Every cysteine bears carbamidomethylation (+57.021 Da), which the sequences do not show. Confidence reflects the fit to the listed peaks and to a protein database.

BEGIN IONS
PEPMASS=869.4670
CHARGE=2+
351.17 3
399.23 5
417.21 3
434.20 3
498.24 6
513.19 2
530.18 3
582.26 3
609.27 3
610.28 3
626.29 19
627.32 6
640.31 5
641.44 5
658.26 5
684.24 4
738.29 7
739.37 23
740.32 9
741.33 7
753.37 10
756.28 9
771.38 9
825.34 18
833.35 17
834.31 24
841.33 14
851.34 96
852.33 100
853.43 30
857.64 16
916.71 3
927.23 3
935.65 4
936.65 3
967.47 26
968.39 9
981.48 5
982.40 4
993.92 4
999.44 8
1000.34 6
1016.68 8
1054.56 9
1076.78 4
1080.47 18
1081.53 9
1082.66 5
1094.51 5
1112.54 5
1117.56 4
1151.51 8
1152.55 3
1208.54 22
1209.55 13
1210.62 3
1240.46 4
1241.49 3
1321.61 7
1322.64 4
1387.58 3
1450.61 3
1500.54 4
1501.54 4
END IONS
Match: WTELGALDILQM[Oxidation]LGR[Label:13C(6)] (99%)
PTMs: oxidation on M12 and a heavy SILAC label on R15
Formula: C71[13C]6H126N20O23S
Calculated mass: 1736.9227 Da
Precursor mass error: -1.9 ppm
Backbone bonds with an ion: 10 of 14
Source protein: U5 small nuclear ribonucleoprotein 200 kDa helicase (SNRNP200, O75643)
Stretches of unproven order: W1-E3, L13-R15
Peak identities:
351.17 → y3+ +LGR[Label:13C(6)]
498.24 → y4+ +M[Oxidation]
626.29 → y5+ +Q
739.37 → y6+ +L
852.33 → y7+ +I
967.47 → y8+ +D
1080.47 → y9+ +L
1151.51 → y10+ +A
1208.54 → y11+ +G
1321.61 → y12+ +L
417.21 → b3+ +WTE
530.18 → b4+ +L
658.26 → b6+ +GA
771.38 → b7+ +L
999.44 → b9+ +DI
1112.54 → b10+ +L
1240.46 → b11+ +Q
1387.58 → b12+ +M[Oxidation]
609.27 → y5-NH3+
399.23 → b3-H2O+
513.19 → b4-NH3+
640.31 → b6-H2O+
753.37 → b7-H2O+
981.48 → b9-H2O+
1094.51 → b10-H2O+
627.32 → y5+ isotope
740.32 → y6+ isotope
853.43 → y7+ isotope
968.39 → y8+ isotope
1000.34 → b9+ isotope
1081.53 → y9+ isotope
1152.55 → y10+ isotope
1209.55 → y11+ isotope
1241.49 → b11+ isotope
1322.64 → y12+ isotope

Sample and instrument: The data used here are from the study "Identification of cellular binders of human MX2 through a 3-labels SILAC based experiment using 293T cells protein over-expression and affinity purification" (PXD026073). Organism(s): Homo sapiens. Recorded for this sample: strain: 293T; material: cell lysate; extract: streptavidin affinity purification. The digesting enzyme was trypsin. Analysis was carried out on LTQ Orbitrap Velos. Fragments were measured at unit resolution, so match them within 0.5 m/z.